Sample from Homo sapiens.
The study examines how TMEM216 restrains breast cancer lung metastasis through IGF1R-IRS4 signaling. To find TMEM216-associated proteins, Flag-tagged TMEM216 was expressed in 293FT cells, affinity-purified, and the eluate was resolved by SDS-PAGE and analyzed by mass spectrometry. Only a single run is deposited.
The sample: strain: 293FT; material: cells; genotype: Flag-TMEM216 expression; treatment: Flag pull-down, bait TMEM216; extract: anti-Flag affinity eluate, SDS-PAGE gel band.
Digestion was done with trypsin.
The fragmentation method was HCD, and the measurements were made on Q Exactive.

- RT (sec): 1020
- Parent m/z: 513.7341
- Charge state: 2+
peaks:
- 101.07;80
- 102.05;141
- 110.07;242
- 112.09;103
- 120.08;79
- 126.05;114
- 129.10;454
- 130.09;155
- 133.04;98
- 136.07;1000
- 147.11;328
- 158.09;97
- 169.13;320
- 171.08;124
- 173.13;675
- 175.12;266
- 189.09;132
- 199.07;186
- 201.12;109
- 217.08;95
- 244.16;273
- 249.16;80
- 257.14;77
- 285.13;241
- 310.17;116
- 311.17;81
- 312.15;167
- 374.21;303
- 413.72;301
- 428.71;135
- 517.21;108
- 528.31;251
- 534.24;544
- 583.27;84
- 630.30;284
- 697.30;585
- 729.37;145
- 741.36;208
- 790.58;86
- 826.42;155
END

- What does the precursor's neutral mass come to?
  1025.454 Da, where the mass equals 2 times (m/z − 1.00728).

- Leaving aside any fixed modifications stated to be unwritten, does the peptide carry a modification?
  Yes, record carbamidomethylation on C5.

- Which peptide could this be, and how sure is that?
  ESLYC[+57.0215]AQR (confidence 90%)

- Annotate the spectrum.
  101.07 immonium Q, 102.05 a1, 112.09 immonium R-NH3, 133.04 immonium C(cam), 136.07 immonium Y, 158.09 y1-NH3, 173.13 int SL-CO, 175.12 y1, 189.09 a2, 199.07 b2-H2O, 201.12 int SL, 217.08 b2, 312.15 b3-H2O, 374.21 y3, 517.21 y4-NH3, 534.24 y4, 697.30 y5

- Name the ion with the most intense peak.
  m/z 136.07 is assigned as immonium Y, that is, the immonium ion of tyrosine.

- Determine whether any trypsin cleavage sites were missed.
  There are none.